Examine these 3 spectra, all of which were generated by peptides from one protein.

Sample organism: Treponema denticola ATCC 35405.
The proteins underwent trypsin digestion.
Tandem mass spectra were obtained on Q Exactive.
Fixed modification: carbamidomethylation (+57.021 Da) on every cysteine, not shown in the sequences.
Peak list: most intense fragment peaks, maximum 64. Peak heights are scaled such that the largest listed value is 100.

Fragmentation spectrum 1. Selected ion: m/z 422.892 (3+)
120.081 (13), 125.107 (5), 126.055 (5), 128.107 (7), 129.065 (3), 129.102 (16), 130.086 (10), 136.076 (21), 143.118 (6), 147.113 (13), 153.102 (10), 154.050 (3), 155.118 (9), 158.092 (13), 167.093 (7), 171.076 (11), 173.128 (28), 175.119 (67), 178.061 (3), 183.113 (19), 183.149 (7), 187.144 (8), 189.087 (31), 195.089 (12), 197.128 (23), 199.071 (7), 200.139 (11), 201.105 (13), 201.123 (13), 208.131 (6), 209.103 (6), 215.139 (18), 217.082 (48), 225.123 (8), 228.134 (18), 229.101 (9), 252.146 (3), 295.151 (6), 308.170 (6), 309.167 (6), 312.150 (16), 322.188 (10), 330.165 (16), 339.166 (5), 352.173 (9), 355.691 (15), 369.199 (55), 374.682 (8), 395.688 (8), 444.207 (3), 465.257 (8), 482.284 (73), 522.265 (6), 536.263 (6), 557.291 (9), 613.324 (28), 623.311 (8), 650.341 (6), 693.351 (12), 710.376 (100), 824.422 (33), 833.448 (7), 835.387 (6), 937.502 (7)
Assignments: [(175.12, "y1 +R"), (369.20, "y3 +GH"), (482.28, "y4 +L"), (613.32, "y5 +M"), (710.38, "y6 +P"), (355.69, "y6^2+"), (824.42, "y7 +N"), (937.50, "y8 +I"), (201.12, "b2 +LS"), (330.17, "b3 +E"), (557.29, "b5 +IN"), (158.09, "y1-NH3"), (295.15, "y2-NH3"), (352.17, "y3-NH3"), (465.26, "y4-NH3"), (693.35, "y6-NH3"), (183.11, "b2-H2O"), (173.13, "a2"), (167.09, "internal-GH-CO"), (189.09, "internal-SE-CO"), (195.09, "internal-GH"), (199.07, "internal-SE-H2O"), (200.14, "internal-IN-CO"), (201.11, "internal-PM-CO"), (217.08, "internal-SE"), (228.13, "internal-IN"), (229.10, "internal-PM"), (308.17, "internal-LGH"), (444.21, "internal-SEIN"), (536.26, "internal-PMLGH")]
Top candidate: LSEINPMLGHR - firm, 99%

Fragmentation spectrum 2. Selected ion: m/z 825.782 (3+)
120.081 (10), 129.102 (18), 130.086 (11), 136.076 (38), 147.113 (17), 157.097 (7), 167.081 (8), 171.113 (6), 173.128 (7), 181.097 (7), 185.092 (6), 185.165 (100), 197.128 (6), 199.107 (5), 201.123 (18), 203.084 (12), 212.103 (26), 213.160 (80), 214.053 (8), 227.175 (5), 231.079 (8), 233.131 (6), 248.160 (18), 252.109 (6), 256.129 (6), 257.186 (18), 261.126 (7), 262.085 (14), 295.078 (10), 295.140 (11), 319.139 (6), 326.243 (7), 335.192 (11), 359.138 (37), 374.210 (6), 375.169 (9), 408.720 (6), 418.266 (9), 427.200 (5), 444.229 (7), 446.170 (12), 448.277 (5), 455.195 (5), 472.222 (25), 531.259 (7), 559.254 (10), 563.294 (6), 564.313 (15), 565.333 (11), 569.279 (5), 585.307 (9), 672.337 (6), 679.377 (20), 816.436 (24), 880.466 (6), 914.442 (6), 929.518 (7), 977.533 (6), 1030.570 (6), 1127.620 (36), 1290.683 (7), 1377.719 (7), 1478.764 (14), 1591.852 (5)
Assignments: [(147.11, "y1 +K"), (248.16, "y2 +T"), (418.27, "y4 +GL"), (565.33, "y5 +F"), (679.38, "y6 +N"), (816.44, "y7 +H"), (408.72, "y7^2+"), (929.52, "y8 +L"), (1030.57, "y9 +T"), (1127.62, "y10 +P"), (564.31, "y10^2+"), (1290.68, "y11 +Y"), (1377.72, "y12 +S"), (1478.76, "y13 +T"), (1591.85, "y14 +I"), (213.16, "b2 +LV"), (326.24, "b3 +I"), (129.10, "y1-H2O"), (130.09, "y1-NH3"), (201.12, "y4-NH3^2+"), (185.17, "a2"), (157.10, "internal-SP-CO"), (167.08, "internal-SP-H2O"), (171.11, "internal-GL"), (181.10, "internal-PT-H2O"), (185.09, "internal-SP"), (199.11, "internal-PT"), (212.10, "internal-PN"), (227.18, "internal-LI"), (233.13, "internal-M(ox)L-CO"), (252.11, "internal-HN"), (261.13, "internal-M(ox)L"), (262.09, "internal-NM(ox)"), (319.14, "internal-NFG"), (359.14, "internal-PNM(ox)"), (374.21, "internal-M(ox)LI"), (375.17, "internal-NM(ox)L"), (446.17, "internal-SPNM(ox)"), (472.22, "internal-PNM(ox)L"), (563.29, "internal-PTLHN"), (585.31, "internal-PNM(ox)LI"), (120.08, "F immonium"), (136.08, "Y immonium")]
Top candidate: LVISPNM(ox)LITSYPTLHNFGLTK - firm, 99%

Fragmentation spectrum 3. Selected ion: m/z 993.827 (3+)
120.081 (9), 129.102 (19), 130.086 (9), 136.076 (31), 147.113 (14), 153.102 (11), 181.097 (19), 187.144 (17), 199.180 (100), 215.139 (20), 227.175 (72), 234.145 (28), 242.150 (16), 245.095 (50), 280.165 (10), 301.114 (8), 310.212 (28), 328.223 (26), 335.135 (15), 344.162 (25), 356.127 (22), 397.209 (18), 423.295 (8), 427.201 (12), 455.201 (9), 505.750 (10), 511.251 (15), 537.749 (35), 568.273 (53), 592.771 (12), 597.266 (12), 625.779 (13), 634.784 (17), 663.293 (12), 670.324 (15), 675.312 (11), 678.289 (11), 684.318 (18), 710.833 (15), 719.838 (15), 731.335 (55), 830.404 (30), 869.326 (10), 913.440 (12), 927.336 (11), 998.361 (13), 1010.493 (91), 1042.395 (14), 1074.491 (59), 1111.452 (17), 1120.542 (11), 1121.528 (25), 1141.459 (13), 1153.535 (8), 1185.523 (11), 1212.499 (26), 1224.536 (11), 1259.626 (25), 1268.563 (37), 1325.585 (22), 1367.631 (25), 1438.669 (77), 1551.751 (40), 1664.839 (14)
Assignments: [(147.11, "y1 +K"), (234.15, "y2 +S"), (397.21, "y3 +Y"), (511.25, "y4 +N"), (568.27, "y5 +G"), (731.34, "y6 +Y"), (830.40, "y7 +V"), (1074.49, "y9 +PM(ox)"), (537.75, "y9^2+"), (227.18, "b2 +LL"), (328.22, "b3 +T"), (1153.54, "b10"), (1268.56, "b11 +D"), (634.78, "b11^2+"), (1367.63, "b12 +V"), (684.32, "b12^2+"), (1438.67, "b13 +A"), (719.84, "b13^2+"), (1551.75, "b14 +L"), (1664.84, "b15 +L"), (129.10, "y1-H2O"), (130.09, "y1-NH3"), (913.44, "y8-CH4SO"), (1010.49, "y9-CH4SO"), (505.75, "y9-CH4SO^2+"), (1185.52, "y10-NH3"), (592.77, "y10-H2O^2+"), (310.21, "b3-H2O"), (423.30, "b4-H2O"), (625.78, "b11-H2O^2+"), (675.31, "b12-H2O^2+"), (710.83, "b13-H2O^2+"), (199.18, "a2"), (187.14, "internal-LT-CO"), (215.14, "internal-LT"), (242.15, "internal-IQ"), (245.10, "internal-PM(ox)"), (335.14, "internal-YGN"), (344.16, "internal-PM(ox)V"), (678.29, "internal-PM(ox)VYGN"), (136.08, "Y immonium")]
Top candidate: LLTLEEDSDHDVALLIQPM(ox)VYGNYSK - firm, 99%

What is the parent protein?
Pyruvate, phosphate dikinase (TDE_0844, Q73PF5).

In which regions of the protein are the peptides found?
LVISPNMLITSYPTLHNFGLTK (91-112), LLTLEEDSDHDVALLIQPMVYGNYSK (211-236), LSEINPMLGHR (649-659).

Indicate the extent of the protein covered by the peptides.
In residues: 59 of 935, or 6%.